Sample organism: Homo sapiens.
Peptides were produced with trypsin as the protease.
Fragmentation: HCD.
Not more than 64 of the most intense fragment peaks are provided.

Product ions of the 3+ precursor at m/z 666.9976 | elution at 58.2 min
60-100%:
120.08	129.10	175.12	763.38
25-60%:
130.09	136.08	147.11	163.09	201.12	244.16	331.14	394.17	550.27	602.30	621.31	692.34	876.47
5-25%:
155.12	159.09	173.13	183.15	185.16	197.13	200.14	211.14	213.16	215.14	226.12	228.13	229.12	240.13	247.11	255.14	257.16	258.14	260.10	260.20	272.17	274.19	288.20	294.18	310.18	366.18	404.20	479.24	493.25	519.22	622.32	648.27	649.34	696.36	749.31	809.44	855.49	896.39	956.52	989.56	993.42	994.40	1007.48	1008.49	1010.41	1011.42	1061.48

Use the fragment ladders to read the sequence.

For the precursor at m/z 666.9976 in charge state 3+, the neutral mass is 1997.971 Da.

Start at 19.018 (water plus a proton) and follow the y series from the C-terminus:
y1 147.11: +128.09 = K
y2 244.16: +97.05 = P
y3 404.20: +160.04 = C(+57.02)
y4 519.22: +115.02 = D
y5 648.27: +129.05 = E
y6 749.31: +101.04 = T
y7 896.39: +147.08 = F
y8 1010.41: +114.02 = N
End of the y ladder to MH+: 988.57 = an unresolved gap

Stepping through the b ions from the N-terminus, beginning from a proton (1.007):
b ion 479.24: +478.23 = an unresolved gap
b ion 550.27: +71.03 = A
b ion 621.31: +71.04 = A
b ion 692.34: +71.03 = A
b ion 763.38: +71.04 = A
b ion 876.47: +113.09 = L/I
b ion 989.56: +113.09 = L/I

Result: (478.23 Da)AAAALLNFTEDC[Carbamidomethyl]PK, incomplete where a mass is shown. Mass does not tell L from I, so L stands for either.

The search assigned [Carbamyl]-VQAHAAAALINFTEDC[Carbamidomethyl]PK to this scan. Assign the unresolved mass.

[Carbamyl]-VQAH accounts for the 478.23 gap (calc. 478.229).
Its calculated mass is 1997.963 Da, and the precursor gives 1997.971.

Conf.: high
Peak annotations:
120.08 → F immonium
129.10 → y1-H2O
130.09 → y1-NH3
147.11 → y1
244.16 → y2
404.20 → y3
479.24 → b4
519.22 → y4
550.27 → b5
621.31 → b6
648.27 → y5
692.34 → b7
749.31 → y6
763.38 → b8
876.47 → b9
896.39 → y7
989.56 → b10
1010.41 → y8
1011.42 → y8 13C